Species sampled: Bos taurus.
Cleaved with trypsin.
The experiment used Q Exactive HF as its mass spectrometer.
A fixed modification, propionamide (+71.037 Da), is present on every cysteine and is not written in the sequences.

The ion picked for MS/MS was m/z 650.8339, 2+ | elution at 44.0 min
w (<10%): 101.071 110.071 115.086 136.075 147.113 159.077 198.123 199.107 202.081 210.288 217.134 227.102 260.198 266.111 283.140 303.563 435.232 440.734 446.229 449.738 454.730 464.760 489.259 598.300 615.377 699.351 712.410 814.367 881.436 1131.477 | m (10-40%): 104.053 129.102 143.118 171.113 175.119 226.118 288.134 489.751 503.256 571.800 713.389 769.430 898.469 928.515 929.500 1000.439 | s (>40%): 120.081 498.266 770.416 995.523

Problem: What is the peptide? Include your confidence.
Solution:
1. ASFPQGPIGGVN(deam)R | probable

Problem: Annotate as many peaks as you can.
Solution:
ion	m/z
immonium Q	101.071
immonium F	120.081
internal-IG-CO	143.118
b2	159.077
internal-IG	171.113
y1	175.119
internal-PQ-CO	198.123
internal-PQ	226.118
internal-PQG	283.140
b3-H2O	288.134
y4	446.229
y9++	449.738
y10-NH3++	489.751
y10++	498.266
y5	503.256
y11++	571.800
y7	713.389
y8	770.416
y9-NH3	881.436
y9	898.469
y10	995.523